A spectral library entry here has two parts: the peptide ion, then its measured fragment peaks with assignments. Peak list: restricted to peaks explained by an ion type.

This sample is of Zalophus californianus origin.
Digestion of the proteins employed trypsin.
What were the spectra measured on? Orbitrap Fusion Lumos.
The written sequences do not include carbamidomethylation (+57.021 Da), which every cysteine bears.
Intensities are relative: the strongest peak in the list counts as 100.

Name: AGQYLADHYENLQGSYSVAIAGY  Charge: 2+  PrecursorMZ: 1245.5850
(101.071,32) "a2"
(129.066,13) "b2"
(136.076,100) "immonium Y"
(157.134,41) "internal LA-CO"
(159.113,10) "internal SV-CO"
(171.113,9) "internal VA"
(182.081,40) "y1"
(185.128,44) "internal LA"
(186.087,18) "internal GQ"
(187.108,15) "internal SV"
(223.107,24) "internal SY-CO"
(233.092,21) "internal SY-H2O"
(239.103,40) "y2"
(242.150,12) "internal LQ"
(251.104,37) "internal SY"
(253.094,9) "internal DH"
(256.167,18) "internal AIA"
(257.125,44) "b3"
(258.145,35) "internal SVA"
(290.115,11) "internal GSY-H2O"
(308.123,9) "internal GSY"
(310.141,26) "y3"
(350.172,15) "internal YSV"
(392.195,11) "a4"
(395.157,13) "internal GSYS"
(420.191,27) "b4"
(533.276,15) "b5"
(631.781,27) "b11++"
(688.322,22) "b12++"
(743.829,10) "b13-NH3++"
(752.347,20) "b13++"
(752.849,22) "b13++ 13C"
(772.344,19) "b14-NH3++"
(780.853,17) "b14++"
(815.367,22) "b15-H2O++"
(828.402,13) "a8"
(856.398,48) "b8"
(1019.465,46) "b9"
(1148.504,66) "b10"
(1262.551,80) "b11"
(1347.630,16) "a12"
(1357.627,12) "b12-H2O"
(1358.609,19) "b12-NH3"
(1375.633,94) "b12"
(1486.660,15) "b13-NH3"
(1503.693,52) "b13"
(1560.726,10) "b14"
(1880.800,11) "b17-NH3"
Confidence in the match: 99%

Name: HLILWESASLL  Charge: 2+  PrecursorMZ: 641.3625
(102.055,18) "immonium E"
(110.072,55) "immonium H"
(132.103,24) "y1"
(159.092,27) "immonium W"
(223.157,24) "a2"
(245.188,36) "y2"
(251.152,69) "b2"
(332.206,14) "b5++"
(346.226,32) "b3-H2O"
(364.237,63) "b3"
(396.726,13) "b6++"
(431.237,26) "b7-H2O++"
(477.322,91) "b4"
(635.404,19) "a5"
(663.399,88) "b5"
(792.444,100) "b6"
(861.467,41) "b7-H2O"
(879.476,26) "b7"
(932.502,14) "b8-H2O"
(950.515,21) "b8"
(1019.535,87) "b9-H2O"
(1037.545,35) "b9"
Confidence in the match: 99%

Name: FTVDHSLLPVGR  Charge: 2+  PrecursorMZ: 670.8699
(110.072,22) "immonium H"
(120.081,16) "immonium F"
(158.093,4) "y1-NH3"
(169.134,4) "internal PV-CO"
(173.129,7) "internal TV-CO"
(175.120,19) "y1"
(197.129,5) "internal PV"
(201.124,6) "internal TV"
(215.115,3) "y2-NH3"
(221.129,25) "a2"
(225.099,12) "internal HS"
(231.114,18) "b2-H2O"
(232.141,7) "y2"
(249.125,22) "b2"
(253.094,14) "internal DH"
(298.142,4) "internal TVD-H2O"
(316.154,5) "internal TVD"
(322.116,3) "internal DHS-H2O"
(330.183,6) "b3-H2O"
(340.127,5) "internal DHS"
(352.164,5) "internal VDH"
(410.254,3) "y4-H2O"
(411.238,12) "y4-NH3"
(428.264,69) "y4"
(430.761,15) "y8-H2O++"
(439.766,29) "y8++"
(451.267,4) "internal HSLL"
(453.212,6) "internal TVDH"
(463.218,6) "b4"
(488.275,8) "y9-H2O++"
(497.280,12) "y9++"
(537.810,6) "y10-H2O++"
(541.349,31) "y5"
(546.815,12) "y10++"
(572.286,12) "a5"
(582.268,4) "b5-H2O"
(588.332,7) "y11-H2O++"
(597.338,13) "y11++"
(600.281,12) "b5"
(654.433,42) "y6"
(659.317,3) "a6"
(661.867,16) "precursor-H2O++"
(687.312,11) "b6"
(723.455,5) "y7-H2O"
(741.465,100) "y7"
(772.402,3) "a7"
(782.387,9) "b7-H2O"
(800.398,6) "b7"
(860.515,4) "y8-H2O"
(878.524,51) "y8"
(895.470,4) "b8-H2O"
(913.480,9) "b8"
(975.539,4) "y9-H2O"
(976.529,3) "y9-NH3"
(993.550,43) "y9"
(1092.617,20) "y10"
(1193.668,3) "y11"
Confidence in the match: 99%